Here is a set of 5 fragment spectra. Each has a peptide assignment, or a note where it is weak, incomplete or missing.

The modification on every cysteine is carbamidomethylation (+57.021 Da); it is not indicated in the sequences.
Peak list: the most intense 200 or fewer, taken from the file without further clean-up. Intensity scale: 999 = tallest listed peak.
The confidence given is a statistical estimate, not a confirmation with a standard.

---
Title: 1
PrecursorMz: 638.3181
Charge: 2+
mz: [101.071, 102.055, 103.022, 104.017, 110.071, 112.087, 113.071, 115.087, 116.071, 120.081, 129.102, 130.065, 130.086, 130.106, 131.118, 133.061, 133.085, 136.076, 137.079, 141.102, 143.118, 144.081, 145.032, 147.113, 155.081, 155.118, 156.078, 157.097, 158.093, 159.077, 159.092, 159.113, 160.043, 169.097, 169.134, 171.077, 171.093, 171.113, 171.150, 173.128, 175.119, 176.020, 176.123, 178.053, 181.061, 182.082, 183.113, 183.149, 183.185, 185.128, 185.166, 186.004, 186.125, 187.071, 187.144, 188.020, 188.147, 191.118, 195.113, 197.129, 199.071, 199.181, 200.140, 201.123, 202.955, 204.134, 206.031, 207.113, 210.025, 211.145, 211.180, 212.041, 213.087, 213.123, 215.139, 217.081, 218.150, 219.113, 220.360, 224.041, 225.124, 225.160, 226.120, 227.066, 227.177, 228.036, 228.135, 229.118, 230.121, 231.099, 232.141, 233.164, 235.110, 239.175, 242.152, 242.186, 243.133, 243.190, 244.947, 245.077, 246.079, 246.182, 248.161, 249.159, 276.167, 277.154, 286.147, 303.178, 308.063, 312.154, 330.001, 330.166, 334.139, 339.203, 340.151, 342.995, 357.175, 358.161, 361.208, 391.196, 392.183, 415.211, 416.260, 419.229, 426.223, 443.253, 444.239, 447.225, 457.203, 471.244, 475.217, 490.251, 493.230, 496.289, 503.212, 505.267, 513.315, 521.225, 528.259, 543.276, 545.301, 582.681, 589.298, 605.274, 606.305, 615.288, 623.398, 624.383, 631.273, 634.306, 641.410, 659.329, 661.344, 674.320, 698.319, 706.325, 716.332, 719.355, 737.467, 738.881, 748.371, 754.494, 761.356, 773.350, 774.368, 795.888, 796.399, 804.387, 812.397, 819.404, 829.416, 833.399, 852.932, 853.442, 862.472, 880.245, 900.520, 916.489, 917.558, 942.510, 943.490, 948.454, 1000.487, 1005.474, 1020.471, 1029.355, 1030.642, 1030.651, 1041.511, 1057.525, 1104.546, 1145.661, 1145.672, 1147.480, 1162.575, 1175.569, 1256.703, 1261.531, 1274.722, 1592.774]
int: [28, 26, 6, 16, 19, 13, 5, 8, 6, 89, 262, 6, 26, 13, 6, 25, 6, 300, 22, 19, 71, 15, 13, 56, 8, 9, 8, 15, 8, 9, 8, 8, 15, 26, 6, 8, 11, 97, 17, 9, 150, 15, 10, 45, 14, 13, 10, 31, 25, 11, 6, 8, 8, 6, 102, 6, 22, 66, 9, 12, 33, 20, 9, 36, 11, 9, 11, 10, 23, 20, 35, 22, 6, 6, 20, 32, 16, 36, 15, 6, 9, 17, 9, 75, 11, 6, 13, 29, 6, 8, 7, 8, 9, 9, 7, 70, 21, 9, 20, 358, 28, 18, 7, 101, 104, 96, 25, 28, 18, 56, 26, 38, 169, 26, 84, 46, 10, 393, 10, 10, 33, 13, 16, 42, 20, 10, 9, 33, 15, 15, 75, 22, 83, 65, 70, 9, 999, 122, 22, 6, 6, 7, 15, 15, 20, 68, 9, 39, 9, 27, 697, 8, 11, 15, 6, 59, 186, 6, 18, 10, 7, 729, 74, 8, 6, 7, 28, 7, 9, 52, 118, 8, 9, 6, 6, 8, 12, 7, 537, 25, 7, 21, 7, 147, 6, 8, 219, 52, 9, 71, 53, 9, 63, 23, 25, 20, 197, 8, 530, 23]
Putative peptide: AFDLITSHDTR
Probability: 0.45
Runners-up: AFDIITSHDTR (confidence 0.45)
Peak labels under the best match: imm H at 110.071 | imm R-NH3 at 112.087 | imm F at 120.081 | y1-NH3 at 158.093 | y1 at 175.119 | y1 isotope at 176.123 | a2 at 191.118 | b2 at 219.113 | y2 at 276.167 | b3 at 334.139 | y3 at 391.196 | y7^2 at 415.211 | a4 at 419.229 | b4 at 447.225 | y4 at 528.259 | y5 at 615.288 | y6-H2O at 698.319 | y6 at 716.332 | y7-NH3 at 812.397 | y7 at 829.416 | y8 at 942.510 | y9 at 1057.525

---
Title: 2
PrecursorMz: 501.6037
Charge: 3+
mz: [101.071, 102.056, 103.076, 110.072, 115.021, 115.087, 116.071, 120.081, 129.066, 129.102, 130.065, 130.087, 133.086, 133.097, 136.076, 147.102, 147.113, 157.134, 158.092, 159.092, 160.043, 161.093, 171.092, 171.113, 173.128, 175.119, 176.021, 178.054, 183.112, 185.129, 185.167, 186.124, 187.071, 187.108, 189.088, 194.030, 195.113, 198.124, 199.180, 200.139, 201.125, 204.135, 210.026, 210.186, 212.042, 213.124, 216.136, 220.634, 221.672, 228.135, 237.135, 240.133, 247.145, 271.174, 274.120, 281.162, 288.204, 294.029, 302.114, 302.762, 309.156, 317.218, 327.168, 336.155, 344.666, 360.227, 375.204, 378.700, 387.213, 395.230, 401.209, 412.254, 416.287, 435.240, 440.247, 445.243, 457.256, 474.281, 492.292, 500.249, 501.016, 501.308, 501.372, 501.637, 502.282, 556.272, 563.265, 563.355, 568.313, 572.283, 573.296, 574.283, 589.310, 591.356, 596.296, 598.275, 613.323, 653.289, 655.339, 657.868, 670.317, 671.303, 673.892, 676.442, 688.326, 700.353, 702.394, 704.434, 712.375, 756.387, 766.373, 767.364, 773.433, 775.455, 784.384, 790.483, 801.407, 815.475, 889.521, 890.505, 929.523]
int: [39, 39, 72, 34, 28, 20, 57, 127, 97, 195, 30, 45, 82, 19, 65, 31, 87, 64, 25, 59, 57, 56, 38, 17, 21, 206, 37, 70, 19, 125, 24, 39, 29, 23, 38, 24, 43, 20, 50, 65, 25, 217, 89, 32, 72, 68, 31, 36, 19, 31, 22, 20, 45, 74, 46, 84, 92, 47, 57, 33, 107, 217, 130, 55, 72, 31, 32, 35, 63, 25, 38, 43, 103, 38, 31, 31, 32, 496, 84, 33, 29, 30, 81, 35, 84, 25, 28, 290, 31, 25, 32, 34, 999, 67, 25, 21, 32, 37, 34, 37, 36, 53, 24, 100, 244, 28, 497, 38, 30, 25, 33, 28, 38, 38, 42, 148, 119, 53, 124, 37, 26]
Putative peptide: TSKQENLLDWLR
Probability: 0.99
Calculated monoisotopic mass: 1501.7889 Da | Mass error: +0.3 ppm | Stretches of unproven order: T1-S2
Peak labels: imm Q at 101.071 | imm E at 102.056 | y1-NH3 at 158.092 | b3^2 at 159.092 | a2 at 161.093 | y1 at 175.119 | b2 at 189.088 | internal-SK-H2O at 198.124 | internal-NL-CO at 200.139 | internal-SK at 216.136 | internal-NL at 228.135 | y2-NH3 at 271.174 | internal-DW-CO at 274.120 | y2 at 288.204 | internal-DW at 302.114 | b6-NH3^2 at 336.155 | b6^2 at 344.666 | b7^2 at 401.209 | b4 at 445.243 | y3-NH3 at 457.256 | y3 at 474.281 | internal-KQEN at 500.249 | b5-H2O at 556.272 | y4-NH3 at 572.283 | b5 at 574.283 | y4 at 589.310 | y10^2 at 657.868 | b6-H2O at 670.317 | b6-NH3 at 671.303 | b6 at 688.326 | y5 at 702.394 | b7-NH3 at 784.384 | b7 at 801.407 | y6 at 815.475 | y7 at 929.523

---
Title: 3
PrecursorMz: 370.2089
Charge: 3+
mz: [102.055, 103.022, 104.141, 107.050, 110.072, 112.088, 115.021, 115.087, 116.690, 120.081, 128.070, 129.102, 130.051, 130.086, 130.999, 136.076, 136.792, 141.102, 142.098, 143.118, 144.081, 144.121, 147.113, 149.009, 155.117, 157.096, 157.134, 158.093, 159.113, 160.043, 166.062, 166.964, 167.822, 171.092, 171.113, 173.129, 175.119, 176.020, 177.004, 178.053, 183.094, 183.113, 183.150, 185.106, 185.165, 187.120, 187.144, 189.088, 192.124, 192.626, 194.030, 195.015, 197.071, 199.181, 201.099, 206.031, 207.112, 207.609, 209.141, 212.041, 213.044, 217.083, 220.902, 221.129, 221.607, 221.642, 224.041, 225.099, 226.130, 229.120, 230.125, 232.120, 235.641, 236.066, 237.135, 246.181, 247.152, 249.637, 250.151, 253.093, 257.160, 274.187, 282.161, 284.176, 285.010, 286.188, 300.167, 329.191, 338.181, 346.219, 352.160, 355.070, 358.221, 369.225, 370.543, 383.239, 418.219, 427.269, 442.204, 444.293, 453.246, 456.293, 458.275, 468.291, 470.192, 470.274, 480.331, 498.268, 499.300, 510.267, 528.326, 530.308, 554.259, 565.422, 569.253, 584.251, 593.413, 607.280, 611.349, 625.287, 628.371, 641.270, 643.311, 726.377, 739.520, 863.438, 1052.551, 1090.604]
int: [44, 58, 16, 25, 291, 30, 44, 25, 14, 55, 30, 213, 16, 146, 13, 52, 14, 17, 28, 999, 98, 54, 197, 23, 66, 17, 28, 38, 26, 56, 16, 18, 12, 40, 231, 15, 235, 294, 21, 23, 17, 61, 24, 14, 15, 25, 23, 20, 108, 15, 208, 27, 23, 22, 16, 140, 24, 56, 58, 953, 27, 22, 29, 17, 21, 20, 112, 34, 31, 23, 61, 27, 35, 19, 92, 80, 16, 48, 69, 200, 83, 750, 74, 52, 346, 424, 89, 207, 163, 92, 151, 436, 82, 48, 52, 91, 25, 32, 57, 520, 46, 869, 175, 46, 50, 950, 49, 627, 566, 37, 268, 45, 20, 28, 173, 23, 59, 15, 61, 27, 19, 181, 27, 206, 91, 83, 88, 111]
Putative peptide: IANAGALDHVK
Probability: 0.90
Calculated monoisotopic mass: 1107.6037 Da | Mass error: +1.1 ppm | Stretches of unproven order: I1-A6
Peak labels: imm H at 110.072 | y1-H2O at 129.102 | y1-NH3 at 130.086 | y1 at 147.113 | a2 at 157.134 | y3^2 at 192.124 | y3^2 isotope at 192.626 | y2 at 246.181 | y4^2 at 249.637 | y3 at 383.239 | a6 at 470.274 | b6 at 498.268 | b7 at 611.349 | b8 at 726.377 | b9 at 863.438

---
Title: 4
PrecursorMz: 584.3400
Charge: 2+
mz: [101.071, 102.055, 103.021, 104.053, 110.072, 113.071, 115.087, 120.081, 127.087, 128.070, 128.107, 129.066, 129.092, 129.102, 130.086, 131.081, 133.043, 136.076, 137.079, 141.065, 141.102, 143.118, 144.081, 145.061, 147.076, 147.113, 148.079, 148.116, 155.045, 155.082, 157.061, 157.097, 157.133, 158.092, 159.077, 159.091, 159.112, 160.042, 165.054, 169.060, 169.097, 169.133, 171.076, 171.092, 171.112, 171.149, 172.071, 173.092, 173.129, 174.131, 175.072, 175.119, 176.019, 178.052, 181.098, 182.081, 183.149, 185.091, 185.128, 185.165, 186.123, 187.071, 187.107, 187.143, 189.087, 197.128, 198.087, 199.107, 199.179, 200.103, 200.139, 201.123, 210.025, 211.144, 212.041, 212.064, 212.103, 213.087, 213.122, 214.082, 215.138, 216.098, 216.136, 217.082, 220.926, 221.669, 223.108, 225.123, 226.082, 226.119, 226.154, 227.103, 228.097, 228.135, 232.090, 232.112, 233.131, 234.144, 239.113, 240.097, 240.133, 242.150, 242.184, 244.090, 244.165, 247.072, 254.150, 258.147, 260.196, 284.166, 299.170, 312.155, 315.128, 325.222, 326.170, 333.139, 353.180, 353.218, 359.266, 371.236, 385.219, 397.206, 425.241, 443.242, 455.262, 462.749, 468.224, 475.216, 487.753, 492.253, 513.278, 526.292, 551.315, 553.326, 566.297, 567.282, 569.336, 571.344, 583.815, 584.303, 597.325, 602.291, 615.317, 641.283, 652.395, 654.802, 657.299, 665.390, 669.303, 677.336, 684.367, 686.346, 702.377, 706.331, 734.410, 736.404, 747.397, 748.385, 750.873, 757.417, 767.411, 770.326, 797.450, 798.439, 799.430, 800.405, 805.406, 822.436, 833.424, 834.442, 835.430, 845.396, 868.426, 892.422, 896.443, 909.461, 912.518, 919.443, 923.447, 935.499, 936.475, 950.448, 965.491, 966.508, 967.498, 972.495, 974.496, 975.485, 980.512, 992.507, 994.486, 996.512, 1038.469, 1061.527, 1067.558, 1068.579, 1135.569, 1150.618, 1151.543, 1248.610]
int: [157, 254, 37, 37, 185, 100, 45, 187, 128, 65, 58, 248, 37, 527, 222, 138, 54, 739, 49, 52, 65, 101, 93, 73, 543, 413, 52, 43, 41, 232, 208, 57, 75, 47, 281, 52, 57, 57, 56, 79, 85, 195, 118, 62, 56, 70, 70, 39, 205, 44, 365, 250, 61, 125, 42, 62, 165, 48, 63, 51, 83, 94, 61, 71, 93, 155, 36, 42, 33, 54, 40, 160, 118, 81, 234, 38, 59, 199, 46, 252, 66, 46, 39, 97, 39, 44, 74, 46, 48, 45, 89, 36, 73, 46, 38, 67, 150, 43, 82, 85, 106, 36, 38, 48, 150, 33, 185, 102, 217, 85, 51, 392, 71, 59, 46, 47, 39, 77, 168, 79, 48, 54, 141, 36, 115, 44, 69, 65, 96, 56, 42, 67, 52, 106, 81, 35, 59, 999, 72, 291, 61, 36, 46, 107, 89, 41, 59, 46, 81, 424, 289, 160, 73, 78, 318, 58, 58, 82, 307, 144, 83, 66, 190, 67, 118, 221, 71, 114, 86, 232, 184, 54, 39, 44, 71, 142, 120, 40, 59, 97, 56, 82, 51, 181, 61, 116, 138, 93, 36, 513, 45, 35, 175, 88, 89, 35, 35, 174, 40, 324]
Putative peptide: VGTILSAAPNPK
Probability: 0.99
Calculated monoisotopic mass: 1166.6659 Da | Mass error: -0.4 ppm | Stretches of unproven order: V1-G2, P9-N10
Peak labels: a2 at 129.102 | y1-NH3 at 130.086 | y1 at 147.113 | y1 isotope at 148.116 | b2 at 157.097 | y2-H2O at 226.154 | b3-H2O at 240.133 | y2 at 244.165 | b3 at 258.147 | y6^2 at 299.170 | b4-H2O at 353.218 | y4 at 455.262 | y5 at 526.292 | b6 at 571.344 | y7 at 684.367 | y8 at 797.450

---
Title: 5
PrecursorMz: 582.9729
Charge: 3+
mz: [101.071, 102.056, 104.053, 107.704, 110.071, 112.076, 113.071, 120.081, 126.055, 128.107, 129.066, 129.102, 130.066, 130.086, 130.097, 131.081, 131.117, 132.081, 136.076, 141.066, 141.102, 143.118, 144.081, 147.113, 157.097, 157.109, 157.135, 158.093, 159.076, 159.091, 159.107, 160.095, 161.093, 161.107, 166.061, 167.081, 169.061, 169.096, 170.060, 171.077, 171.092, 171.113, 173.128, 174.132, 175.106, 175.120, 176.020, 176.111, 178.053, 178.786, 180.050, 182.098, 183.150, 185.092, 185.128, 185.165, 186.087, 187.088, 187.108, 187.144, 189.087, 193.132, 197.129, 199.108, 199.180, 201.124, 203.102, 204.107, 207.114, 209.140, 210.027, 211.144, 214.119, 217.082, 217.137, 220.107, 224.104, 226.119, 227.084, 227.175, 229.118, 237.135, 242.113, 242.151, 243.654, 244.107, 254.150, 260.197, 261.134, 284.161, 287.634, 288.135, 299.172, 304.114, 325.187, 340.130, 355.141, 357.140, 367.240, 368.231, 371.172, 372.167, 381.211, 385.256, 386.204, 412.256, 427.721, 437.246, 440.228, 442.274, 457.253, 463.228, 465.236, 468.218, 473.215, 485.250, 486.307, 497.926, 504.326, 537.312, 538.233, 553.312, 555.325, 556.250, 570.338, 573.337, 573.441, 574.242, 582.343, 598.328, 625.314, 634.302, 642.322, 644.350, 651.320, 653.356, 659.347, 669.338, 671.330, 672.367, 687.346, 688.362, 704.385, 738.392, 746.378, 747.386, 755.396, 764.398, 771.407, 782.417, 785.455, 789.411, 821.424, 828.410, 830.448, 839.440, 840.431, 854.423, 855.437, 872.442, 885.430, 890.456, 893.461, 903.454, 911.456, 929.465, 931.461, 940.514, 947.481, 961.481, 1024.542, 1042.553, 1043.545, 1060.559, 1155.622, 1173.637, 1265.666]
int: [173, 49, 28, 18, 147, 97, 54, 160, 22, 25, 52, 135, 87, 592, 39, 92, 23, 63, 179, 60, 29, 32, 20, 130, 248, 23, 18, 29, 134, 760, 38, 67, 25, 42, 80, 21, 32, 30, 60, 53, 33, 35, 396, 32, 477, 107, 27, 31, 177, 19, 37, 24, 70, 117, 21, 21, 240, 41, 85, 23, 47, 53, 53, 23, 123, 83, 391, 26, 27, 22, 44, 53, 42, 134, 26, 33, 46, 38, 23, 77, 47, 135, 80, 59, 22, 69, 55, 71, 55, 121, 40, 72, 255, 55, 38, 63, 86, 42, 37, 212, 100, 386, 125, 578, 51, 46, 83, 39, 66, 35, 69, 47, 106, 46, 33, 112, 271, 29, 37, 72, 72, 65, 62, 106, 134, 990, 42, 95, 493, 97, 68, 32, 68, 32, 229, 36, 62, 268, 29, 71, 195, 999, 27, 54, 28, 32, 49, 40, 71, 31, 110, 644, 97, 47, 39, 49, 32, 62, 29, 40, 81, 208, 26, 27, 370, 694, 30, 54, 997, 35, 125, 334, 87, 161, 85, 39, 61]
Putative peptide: TTWGQLLGTTDSTPIR
Probability: 0.99
Calculated monoisotopic mass: 1745.8948 Da | Mass error: +1.2 ppm | Stretches of unproven order: W3-Q5, P14-I15
Peak labels: imm Q at 101.071 | internal-GT-CO at 131.081 | internal-GT-H2O at 141.066 | internal-LG-CO at 143.118 | y1-H2O at 157.109 | y1-NH3 at 158.093 | internal-GT at 159.076 | imm W at 159.091 | imm W isotope at 160.095 | internal-ST-CO at 161.093 | internal-ST-H2O at 171.077 | internal-LG at 171.113 | a2 at 175.106 | y1 at 175.120 | a2 isotope at 176.111 | internal-PI-CO at 183.150 | b2-H2O at 185.092 | internal-GQ at 186.087 | internal-ST at 189.087 | y3^2 at 193.132 | internal-TP at 199.108 | internal-LL-CO at 199.180 | b2 at 203.102 | b2 isotope at 204.107 | internal-PI at 211.144 | internal-TD at 217.082 | internal-LL at 227.175 | internal-QL at 242.151 | y4^2 at 243.654 | internal-WG at 244.107 | internal-TW at 288.135 | internal-GQL at 299.172 | internal-TDS at 304.114 | y3-NH3 at 368.231 | b3-H2O at 371.172 | internal-WGQ at 372.167 | y3 at 385.256 | y7-H2O^2 at 386.204 | internal-GQLL at 412.256 | y9-H2O^2 at 465.236 | internal-TWGQ at 473.215 | internal-WGQL at 485.250 | y4 at 486.307 | y5-H2O at 555.325 | b5-H2O at 556.250 | y5 at 573.337 | a6 at 659.347 | b6-H2O at 669.338 | y6-NH3 at 671.330 | b6 at 687.346 | y6 at 688.362 | y14-NH3^2 at 764.398 | y7-H2O at 771.407 | b7-H2O at 782.417 | y7 at 789.411 | b8-H2O at 839.440 | b8-NH3 at 840.431 | y8-H2O at 872.442 | y8 at 890.456 | y9-H2O at 929.465 | y9 at 947.481 | y10-H2O at 1042.553 | y10 at 1060.559 | y11 at 1173.637

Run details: Digestion was done with trypsin. The software merged each recognised isotope cluster into one peak at charge 1.